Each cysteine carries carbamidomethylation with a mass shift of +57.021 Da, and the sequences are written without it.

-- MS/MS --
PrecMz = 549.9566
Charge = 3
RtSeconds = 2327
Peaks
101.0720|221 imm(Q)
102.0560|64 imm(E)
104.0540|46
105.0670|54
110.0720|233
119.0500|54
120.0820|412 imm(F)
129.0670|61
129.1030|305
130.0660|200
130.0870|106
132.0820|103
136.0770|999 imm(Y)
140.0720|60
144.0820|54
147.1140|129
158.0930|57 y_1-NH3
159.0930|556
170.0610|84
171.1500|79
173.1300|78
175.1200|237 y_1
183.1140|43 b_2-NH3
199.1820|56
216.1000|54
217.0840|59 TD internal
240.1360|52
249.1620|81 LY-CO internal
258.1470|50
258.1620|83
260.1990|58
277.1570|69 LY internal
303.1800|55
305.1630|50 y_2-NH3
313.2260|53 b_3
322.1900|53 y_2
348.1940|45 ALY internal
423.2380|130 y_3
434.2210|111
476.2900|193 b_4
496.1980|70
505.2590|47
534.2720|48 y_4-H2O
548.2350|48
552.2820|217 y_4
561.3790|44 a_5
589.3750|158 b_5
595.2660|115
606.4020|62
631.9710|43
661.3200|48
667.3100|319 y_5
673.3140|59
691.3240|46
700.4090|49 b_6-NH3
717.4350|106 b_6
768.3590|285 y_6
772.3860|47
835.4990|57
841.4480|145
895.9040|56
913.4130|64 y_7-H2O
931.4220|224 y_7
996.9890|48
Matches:
1. KALYLQYTDETFR (prob. 99%)
Modified residues: none | Elemental formula: C76H114N18O23 | Theoretical neutral mass: 1646.8304 Da | Error: +10.6 ppm | Share of listed intensity explained: 54% | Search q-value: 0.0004 | Protein match: Ceruloplasmin (CP, P00450) | Species: Homo sapiens

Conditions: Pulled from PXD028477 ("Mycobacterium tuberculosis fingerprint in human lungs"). Organisms in this study: Homo sapiens and Mycobacterium tuberculosis H37Rv. Sample details: material: exhaled breath condensate; extract: total protein, trypsin digest. The protein sample was treated with trypsin for digestion. MS used: Q Exactive HF-X.